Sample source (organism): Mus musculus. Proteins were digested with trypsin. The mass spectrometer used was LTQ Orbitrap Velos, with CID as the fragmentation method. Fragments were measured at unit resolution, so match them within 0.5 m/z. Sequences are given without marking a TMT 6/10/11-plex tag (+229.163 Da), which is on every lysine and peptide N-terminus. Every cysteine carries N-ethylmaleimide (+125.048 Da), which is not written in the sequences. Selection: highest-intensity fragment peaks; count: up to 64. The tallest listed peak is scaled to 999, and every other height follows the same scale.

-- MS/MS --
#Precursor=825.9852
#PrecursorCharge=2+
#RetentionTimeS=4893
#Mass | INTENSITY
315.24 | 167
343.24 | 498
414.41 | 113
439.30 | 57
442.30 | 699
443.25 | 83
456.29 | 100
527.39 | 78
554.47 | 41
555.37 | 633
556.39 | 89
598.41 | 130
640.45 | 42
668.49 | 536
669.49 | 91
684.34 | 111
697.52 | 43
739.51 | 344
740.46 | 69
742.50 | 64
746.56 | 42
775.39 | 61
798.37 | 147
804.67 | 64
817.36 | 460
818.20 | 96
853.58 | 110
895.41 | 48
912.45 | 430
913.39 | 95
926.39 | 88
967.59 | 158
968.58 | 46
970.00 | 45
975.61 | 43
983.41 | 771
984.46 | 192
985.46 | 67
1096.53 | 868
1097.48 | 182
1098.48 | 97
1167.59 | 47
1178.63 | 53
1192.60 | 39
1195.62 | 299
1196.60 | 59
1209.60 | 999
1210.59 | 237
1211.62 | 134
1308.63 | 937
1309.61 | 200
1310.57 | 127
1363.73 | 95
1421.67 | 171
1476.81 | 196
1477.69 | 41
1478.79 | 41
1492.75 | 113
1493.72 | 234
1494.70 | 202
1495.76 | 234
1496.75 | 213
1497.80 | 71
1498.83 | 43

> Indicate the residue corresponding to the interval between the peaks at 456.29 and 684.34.
The gap is 228.05, which matches cysteine (C) with N-ethylmaleimide, residue mass 228.06.

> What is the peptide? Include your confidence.
LVILANNCPALR
Certainty: 99%
Alternative assignments: none

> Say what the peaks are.
y10 1209.60
y11 1308.63
y9 1096.53
y8 983.41
b2 442.30
b3 555.37
b4 668.49
b1 343.24
precursor-H2O++ 817.36
y7 912.45
b5 739.51
b8 1195.62
y10 iso1 1210.59
y11 iso1 1309.61
b11 1476.81
y8 iso1 984.46
y9 iso1 1097.48
a1 315.24
b7 967.59
y6 798.37
a2 414.41
y5 684.34
b6 853.58
y4 456.29
b10 1363.73
y7 iso1 913.39
b4 iso1 669.49
b3 iso1 556.39
b2 iso1 443.25
a3 527.39
b5 iso1 740.46
b8 iso1 1196.60
y4-NH3 439.30
b8-NH3 1178.63
y7-NH3 895.41
a8 1167.59
b7 iso1 968.58
a4 640.45
b11 iso1 1477.69
y10-NH3 1192.60